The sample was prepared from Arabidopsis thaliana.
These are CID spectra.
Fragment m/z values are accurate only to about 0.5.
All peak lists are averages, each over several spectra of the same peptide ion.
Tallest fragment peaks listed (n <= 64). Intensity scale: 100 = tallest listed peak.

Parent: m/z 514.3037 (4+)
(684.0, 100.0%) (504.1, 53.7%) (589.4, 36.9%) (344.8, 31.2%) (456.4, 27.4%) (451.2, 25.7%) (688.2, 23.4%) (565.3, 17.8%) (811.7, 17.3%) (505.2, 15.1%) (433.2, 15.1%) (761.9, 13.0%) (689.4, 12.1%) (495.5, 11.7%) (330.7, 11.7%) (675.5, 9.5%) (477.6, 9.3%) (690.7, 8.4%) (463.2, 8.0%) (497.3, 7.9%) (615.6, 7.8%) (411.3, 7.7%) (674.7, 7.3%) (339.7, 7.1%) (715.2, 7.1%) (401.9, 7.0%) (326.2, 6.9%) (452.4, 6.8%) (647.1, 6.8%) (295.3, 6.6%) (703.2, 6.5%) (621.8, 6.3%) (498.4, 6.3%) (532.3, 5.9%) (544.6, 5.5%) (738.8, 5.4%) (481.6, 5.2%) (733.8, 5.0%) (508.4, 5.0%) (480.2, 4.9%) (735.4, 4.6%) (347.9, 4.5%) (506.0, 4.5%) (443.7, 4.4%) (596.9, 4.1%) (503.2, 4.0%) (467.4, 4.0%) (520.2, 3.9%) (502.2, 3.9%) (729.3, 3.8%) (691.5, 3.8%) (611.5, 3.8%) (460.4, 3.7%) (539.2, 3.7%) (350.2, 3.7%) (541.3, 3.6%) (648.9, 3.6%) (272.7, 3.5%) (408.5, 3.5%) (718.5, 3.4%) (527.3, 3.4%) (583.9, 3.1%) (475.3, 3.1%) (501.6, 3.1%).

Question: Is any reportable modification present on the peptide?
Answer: Yes. To report: an iTRAQ 8-plex tag on the N-terminus and an iTRAQ 8-plex tag on K13.

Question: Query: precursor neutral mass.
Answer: Neutral mass: 2053.186 Da; formula: (m/z − 1.00728) × 4.

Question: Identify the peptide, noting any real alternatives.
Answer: (+304.21)-QVGVPDMVVFLNK(+304.21) - 99%

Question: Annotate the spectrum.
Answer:
451.2 → y1
565.3 → y2
684.0 → y9++
761.9 → y11++
811.7 → y12++
433.2 → b1
532.3 → b2
589.4 → b3
688.2 → b4
344.8 → b4++
452.4 → y1 isotope
689.4 → b4 isotope

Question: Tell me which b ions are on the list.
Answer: b1, b2, b3 and b4.

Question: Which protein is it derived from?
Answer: Elongation factor Tu, chloroplastic (TUFA, P17745), residues 192 to 204.

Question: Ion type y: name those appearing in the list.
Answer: y1, y2, y9, y11 and y12.